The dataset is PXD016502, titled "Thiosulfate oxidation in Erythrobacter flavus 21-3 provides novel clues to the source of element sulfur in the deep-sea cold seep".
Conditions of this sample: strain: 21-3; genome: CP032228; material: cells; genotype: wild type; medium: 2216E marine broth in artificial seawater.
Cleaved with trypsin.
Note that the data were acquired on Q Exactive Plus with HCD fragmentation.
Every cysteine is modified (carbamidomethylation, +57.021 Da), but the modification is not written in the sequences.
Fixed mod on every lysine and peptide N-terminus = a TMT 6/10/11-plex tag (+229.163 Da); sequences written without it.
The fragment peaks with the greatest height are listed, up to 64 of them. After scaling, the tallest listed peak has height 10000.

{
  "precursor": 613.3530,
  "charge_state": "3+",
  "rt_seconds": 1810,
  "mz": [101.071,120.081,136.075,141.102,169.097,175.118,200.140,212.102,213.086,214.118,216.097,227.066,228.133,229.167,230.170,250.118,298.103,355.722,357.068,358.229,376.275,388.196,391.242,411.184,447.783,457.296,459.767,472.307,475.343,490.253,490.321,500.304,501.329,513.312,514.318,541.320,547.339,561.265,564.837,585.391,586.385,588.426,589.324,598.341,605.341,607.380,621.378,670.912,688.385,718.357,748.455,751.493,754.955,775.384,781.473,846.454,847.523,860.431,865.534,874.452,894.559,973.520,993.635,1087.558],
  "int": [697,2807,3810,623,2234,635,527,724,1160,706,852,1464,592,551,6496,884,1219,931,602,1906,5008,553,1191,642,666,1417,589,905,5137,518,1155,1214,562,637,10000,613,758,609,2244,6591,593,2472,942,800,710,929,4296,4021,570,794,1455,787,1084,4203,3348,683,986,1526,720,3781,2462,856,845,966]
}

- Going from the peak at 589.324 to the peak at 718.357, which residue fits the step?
  The match is glutamate (E): gap 129.033, residue mass 129.043.

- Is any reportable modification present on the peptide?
  No modification to report.

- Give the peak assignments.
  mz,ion
136.08,imm(Y)
230.17,whole tag
376.28,y_1
475.34,y_2
490.25,b_2
588.43,y_3
589.32,b_3
718.36,b_4
751.49,y_4
775.38,b_5
846.45,a_6
865.53,y_5
874.45,b_6
973.52,b_7
1087.56,b_8

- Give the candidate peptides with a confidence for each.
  {"EMVEGVVNYLVK": "very high"}

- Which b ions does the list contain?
  b2, b3, b4, b5, b6, b7 and b8.

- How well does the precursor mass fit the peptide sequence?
  From the calculated m/z, 613.3548, an error of -2.9 ppm follows.

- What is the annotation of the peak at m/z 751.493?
  The identity of the m/z 751.493 peak is y_4: the last 4 residues (YLVK), charge 1+.